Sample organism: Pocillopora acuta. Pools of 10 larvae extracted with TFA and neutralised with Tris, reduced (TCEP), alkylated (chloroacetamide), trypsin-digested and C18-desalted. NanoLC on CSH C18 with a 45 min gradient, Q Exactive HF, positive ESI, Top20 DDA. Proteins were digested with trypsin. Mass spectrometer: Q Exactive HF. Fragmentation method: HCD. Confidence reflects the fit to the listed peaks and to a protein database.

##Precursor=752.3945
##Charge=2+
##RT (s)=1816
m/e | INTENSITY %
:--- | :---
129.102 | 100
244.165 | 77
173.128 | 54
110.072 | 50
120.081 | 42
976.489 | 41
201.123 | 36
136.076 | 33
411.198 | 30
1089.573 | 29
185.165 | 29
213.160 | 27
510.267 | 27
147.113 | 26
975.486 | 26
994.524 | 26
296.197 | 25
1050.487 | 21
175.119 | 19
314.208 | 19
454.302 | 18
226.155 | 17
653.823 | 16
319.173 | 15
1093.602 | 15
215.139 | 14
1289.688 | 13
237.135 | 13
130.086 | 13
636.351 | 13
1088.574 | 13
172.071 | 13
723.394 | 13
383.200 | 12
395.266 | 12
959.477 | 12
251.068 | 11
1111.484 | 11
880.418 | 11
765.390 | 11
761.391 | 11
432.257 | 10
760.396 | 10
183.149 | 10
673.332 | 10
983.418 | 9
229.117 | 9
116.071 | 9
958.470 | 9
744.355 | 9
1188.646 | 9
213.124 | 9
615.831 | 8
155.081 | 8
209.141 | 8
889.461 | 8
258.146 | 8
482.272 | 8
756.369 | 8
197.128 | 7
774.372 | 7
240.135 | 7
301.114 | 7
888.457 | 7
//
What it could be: {"SSVHVYTFEPLPK": "very high"}
Mods: none | Elemental formula: C71H106N16O20 | Theoretical neutral mass: 1502.7769 Da | Share of listed intensity explained: 44% | Backbone bonds with an ion: 8 of 12 | Measured neutral mass: 1502.774 Da
Labelled peaks:
* 110.072 = Imm-H
* 120.081 = Imm-F
* 129.102 = y1-H2O
* 130.086 = y1-NH3
* 136.076 = Imm-Y
* 147.113 = y1
* 226.155 = y2-H2O
* 244.165 = y2
* 411.198 = b4
* 454.302 = y4
* 482.272 = a5
* 510.267 = b5
* 615.831 = y10^2
* 673.332 = b6
* 756.369 = b7-H2O
* 774.372 = b7
* 994.524 = y8
* 1050.487 = b9
* 1093.602 = y9